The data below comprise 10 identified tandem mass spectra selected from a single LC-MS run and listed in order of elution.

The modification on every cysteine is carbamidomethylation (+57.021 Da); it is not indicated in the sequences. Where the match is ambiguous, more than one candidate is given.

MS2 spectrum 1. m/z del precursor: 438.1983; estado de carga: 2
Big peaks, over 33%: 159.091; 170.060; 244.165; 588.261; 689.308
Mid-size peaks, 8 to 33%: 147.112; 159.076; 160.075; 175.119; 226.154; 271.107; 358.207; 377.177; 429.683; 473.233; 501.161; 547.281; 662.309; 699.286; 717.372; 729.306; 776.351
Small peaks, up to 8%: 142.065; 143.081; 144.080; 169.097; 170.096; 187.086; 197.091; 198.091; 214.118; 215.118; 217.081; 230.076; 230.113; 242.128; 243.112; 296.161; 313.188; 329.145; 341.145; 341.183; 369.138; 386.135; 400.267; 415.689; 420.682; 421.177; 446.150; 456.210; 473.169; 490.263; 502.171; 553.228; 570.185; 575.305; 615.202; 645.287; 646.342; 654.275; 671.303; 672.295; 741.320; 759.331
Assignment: WTDDNPK (prob. 99%)
Bonds covered: 6 of 6
Organism: Bdellovibrio bacteriovorus
Matched peaks:
y1	147.112
immonium W	159.091
internal TD	217.081
y2-18	226.154
internal DN	230.076
y2	244.165
y3-17	341.183
y3	358.207
p-17(2+)	429.683
internal TDDN	446.150
y4-17	456.210
y4	473.233
y5	588.261
b5-17	615.202
y6-18	671.303
y6	689.308
Another precursor seems to contribute: VNDGISDR (2+, m/z 438.21): y1 175.119, b2 214.118, b3 329.145, y3 377.177, y4 490.263, y5 547.281, y6 662.309, y7 776.351

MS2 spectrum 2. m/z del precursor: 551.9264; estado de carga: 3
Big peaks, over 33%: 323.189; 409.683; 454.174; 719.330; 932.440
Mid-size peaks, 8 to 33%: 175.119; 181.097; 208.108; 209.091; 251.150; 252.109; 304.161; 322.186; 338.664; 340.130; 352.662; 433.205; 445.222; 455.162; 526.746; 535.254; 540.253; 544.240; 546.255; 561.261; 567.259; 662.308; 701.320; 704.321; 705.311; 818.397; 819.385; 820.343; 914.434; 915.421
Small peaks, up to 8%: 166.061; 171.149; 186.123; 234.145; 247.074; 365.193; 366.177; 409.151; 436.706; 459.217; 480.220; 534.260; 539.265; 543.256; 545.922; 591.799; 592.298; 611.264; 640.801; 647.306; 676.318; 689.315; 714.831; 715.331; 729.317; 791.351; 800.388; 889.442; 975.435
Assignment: QPMDIHNVGTQEER (prob. 99%)
Bonds covered: 11 of 13
Organism: Bdellovibrio bacteriovorus
Matched peaks:
y1	175.119
b2-18	208.108
b2-17	209.091
internal MD	247.074
internal IH	251.150
internal HN	252.109
y2	304.161
b3-17	340.130
b6-18(2+)	352.662
internal IHN	365.193
internal DIH	366.177
b7-18(2+)	409.683
y3	433.205
b4-18	454.174
b4-17	455.162
b8-18(2+)	459.217
internal DIHN	480.220
y9(2+)	535.254
y4-17	544.240
p-18(3+)	545.922
y4	561.261
b5-18	567.259
y10(2+)	591.799
y11-17(2+)	640.801
y5	662.308
y6-18	701.320
b6-18	704.321
y12(2+)	714.831
y6	719.330
y7-18	800.388
y7	818.397
y8-18	914.434
y8-17	915.421
y8	932.440
b9-17	975.435

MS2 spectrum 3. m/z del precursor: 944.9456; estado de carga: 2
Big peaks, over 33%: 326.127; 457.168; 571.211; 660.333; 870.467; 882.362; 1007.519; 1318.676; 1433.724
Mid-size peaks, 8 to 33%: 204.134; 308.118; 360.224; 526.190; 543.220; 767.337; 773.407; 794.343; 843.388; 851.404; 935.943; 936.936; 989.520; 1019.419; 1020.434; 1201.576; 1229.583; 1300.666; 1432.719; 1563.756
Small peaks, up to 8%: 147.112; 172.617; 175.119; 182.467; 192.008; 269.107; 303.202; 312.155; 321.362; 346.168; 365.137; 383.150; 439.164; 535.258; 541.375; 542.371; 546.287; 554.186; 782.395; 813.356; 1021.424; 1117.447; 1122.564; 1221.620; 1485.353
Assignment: GMHMNPVDHPLGGGEGVGK (prob. 99%)
Bonds covered: 14 of 18
Organism: Bdellovibrio bacteriovorus
Matched peaks:
y1	147.112
y2	204.134
internal MH	269.107
y3	303.202
b3-18	308.118
internal PVD	312.155
b3	326.127
y4	360.224
internal HMN	383.150
b4-18	439.164
b4	457.168
y6	546.287
b5-17	554.186
b5	571.211
y8	660.333
b7	767.337
y9	773.407
b17(2+)	843.388
y10	870.467
b8	882.362
p-18(2+)	935.943
y11-18	989.520
y11	1007.519
b9	1019.419
y12	1122.564
y13	1221.620
y14-18	1300.666
y14	1318.676
y15	1432.719
y15 13C	1433.724
y16	1563.756

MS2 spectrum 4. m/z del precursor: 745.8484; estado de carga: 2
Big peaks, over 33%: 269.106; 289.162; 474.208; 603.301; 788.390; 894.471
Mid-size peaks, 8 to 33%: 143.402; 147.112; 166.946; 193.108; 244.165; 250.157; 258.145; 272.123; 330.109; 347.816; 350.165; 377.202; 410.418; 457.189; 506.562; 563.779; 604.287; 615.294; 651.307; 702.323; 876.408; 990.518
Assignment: SYNHLSWPETEK (prob. 99%)
Bonds covered: 6 of 11
Organism: Bdellovibrio bacteriovorus
Matched peaks:
y1	147.112
y2-18	258.145
y3	377.202
internal PETE	457.189
y9(2+)	563.779
y5	603.301
b5	615.294
b6	702.323
y7	876.408

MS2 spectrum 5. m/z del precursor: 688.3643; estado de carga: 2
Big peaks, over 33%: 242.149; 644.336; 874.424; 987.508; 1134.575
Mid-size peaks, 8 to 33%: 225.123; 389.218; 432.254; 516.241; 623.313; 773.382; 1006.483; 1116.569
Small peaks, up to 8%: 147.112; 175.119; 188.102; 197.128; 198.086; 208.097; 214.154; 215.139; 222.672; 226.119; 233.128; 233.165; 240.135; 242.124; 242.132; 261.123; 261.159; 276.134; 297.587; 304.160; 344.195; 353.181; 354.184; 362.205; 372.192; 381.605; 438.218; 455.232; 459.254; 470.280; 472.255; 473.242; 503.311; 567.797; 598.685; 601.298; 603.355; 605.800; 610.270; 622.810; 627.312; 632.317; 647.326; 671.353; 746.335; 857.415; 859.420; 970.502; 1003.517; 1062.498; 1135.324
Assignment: IQFLTEPDREK (prob. 99%)
Bonds covered: 7 of 10
Organism: Bdellovibrio bacteriovorus
Matched peaks:
y1	147.112
internal LT-18	197.128
a2	214.154
internal LT	215.139
b2-17	225.123
internal FL-28	233.165
b2	242.149
internal FL	261.159
internal QF	276.134
internal FLT-18	344.195
internal FLT	362.205
b3-17	372.192
b3	389.218
y3	432.254
y9(2+)	567.797
b5	603.355
y10-18(2+)	622.810
y10-17(2+)	623.313
y5-17	627.312
y5	644.336
y6	773.382
y7	874.424
y8	987.508
y9-18	1116.569
y9	1134.575

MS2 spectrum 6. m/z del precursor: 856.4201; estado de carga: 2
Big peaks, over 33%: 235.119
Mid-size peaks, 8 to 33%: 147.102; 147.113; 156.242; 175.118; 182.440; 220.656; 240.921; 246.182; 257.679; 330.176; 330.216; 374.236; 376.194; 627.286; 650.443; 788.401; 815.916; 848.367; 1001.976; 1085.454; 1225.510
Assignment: HPSEM[Oxidation]LNVGDEIQVK (prob. 90%)
Bonds covered: 6 of 14
Matched peaks:
y1	147.113
b2	235.119
y2	246.182
y3	374.236
y7	788.401
b11	1225.510

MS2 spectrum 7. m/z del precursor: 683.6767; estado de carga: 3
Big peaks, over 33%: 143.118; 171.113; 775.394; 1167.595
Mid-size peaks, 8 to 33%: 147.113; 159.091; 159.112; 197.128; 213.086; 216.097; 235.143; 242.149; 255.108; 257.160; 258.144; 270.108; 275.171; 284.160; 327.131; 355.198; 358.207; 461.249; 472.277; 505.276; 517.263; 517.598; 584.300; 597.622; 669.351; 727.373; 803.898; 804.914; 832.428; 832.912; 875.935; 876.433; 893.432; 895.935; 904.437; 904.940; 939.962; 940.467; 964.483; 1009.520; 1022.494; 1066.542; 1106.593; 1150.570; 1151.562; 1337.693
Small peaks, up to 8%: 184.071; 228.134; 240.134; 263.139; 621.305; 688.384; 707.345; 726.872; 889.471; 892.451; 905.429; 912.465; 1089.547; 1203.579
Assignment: GLAGSGGPDGITGPHSNIWQK (prob. 99%)
Bonds covered: 14 of 20
Organism: Bdellovibrio bacteriovorus
Matched peaks:
a2	143.118
y1	147.113
immonium W	159.091
b2	171.113
internal PD	213.086
internal AGS	216.097
internal NI	228.134
b3	242.149
y2-18	257.160
y2-17	258.144
internal GPD	270.108
y2	275.171
internal GGPD	327.131
y3	461.249
y10(2+)	584.300
y12(2+)	669.351
y5	688.384
y13(2+)	726.872
y13(2+) 13C	727.373
y15(2+)	803.898
y17(2+)	875.935
y17(2+) 13C	876.433
y18-17(2+)	895.935
y18(2+)	904.437
y7	912.465
y19(2+)	939.962
y19(2+) 13C	940.467
y8	1009.520
b13-18	1022.494
y9	1066.542
y10-17	1150.570
y10	1167.595
y12	1337.693

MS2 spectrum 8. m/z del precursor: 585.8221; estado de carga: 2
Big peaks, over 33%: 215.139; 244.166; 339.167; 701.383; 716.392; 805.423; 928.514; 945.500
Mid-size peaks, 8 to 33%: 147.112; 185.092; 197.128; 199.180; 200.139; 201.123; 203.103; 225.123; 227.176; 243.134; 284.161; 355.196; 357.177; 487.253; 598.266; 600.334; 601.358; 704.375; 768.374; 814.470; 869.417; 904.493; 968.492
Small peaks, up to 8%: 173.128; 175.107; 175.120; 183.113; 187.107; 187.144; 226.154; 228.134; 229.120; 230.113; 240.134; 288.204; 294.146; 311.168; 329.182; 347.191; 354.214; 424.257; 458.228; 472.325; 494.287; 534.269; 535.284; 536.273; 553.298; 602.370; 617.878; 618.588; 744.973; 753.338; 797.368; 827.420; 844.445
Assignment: EINITLDQPK (prob. 99%)
Bonds covered: 7 of 9
Organism: Bdellovibrio bacteriovorus
Matched peaks:
y1	147.112
internal IN-28	200.139
internal LD-28	201.123
a2	215.139
b2-18	225.123
y2-18	226.154
internal IN	228.134
internal LD	229.120
b2	243.134
y2	244.166
a3	329.182
b3-18	339.167
y3-18	354.214
y3-17	355.196
b3	357.177
internal TLDQ	458.228
y4	487.253
b5-18	553.298
y5	600.334
y6	701.383
y7	814.470
y8	928.514

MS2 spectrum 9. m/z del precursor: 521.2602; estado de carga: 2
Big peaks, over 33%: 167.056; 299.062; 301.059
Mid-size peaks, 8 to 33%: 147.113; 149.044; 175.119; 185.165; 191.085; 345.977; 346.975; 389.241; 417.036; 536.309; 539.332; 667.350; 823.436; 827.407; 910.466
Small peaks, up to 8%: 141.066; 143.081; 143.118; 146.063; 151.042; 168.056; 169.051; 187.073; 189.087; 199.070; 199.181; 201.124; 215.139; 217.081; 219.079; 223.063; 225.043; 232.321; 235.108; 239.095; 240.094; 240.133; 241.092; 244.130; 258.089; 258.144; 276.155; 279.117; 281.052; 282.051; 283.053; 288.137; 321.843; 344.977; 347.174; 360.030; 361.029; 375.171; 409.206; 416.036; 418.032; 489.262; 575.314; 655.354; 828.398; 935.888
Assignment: MSGVMFLEK (prob. 99%)
Bonds covered: 7 of 8
Organism: Bdellovibrio bacteriovorus
Matched peaks:
y1	147.113
a2	191.085
b2	219.079
internal SGV	244.130
b3-18	258.089
y2-18	258.144
y2	276.155
internal GVM	288.137
a4	347.174
b4	375.171
y3	389.241
y4	536.309
y5	667.350
y7	823.436
y8	910.466

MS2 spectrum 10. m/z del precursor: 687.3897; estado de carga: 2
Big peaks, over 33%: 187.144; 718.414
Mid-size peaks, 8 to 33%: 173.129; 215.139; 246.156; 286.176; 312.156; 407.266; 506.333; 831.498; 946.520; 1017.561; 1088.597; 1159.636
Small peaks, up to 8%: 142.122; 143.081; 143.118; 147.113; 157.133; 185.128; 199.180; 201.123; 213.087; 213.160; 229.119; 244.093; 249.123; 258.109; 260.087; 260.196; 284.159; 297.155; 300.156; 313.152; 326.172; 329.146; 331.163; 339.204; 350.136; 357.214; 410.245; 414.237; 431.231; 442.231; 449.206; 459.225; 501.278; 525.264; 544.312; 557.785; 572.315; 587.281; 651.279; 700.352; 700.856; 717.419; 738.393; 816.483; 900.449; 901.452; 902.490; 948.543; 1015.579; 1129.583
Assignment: TIAAADLPDVFLK (prob. 99%)
Bonds covered: 10 of 12
Organism: Bdellovibrio bacteriovorus
Matched peaks:
internal AA	143.081
y1	147.113
internal IA-28	157.133
internal IA	185.128
a2	187.144
internal DL-28	201.123
internal PD	213.087
b2	215.139
internal DL	229.119
internal AAD	258.109
y2	260.196
b3	286.176
internal ADL	300.156
internal PDV	312.156
internal DLP	326.172
internal AAAD	329.146
b4-18	339.204
b4	357.214
y3	407.266
internal PDVF	459.225
y4	506.333
b6-18	525.264
y6	718.414
y7	831.498
y8	946.520
y9	1017.561
y10	1088.597
y11	1159.636

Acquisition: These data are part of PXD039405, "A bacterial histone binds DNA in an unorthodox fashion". Digestion of the proteins employed trypsin. Precursors were fragmented using HCD.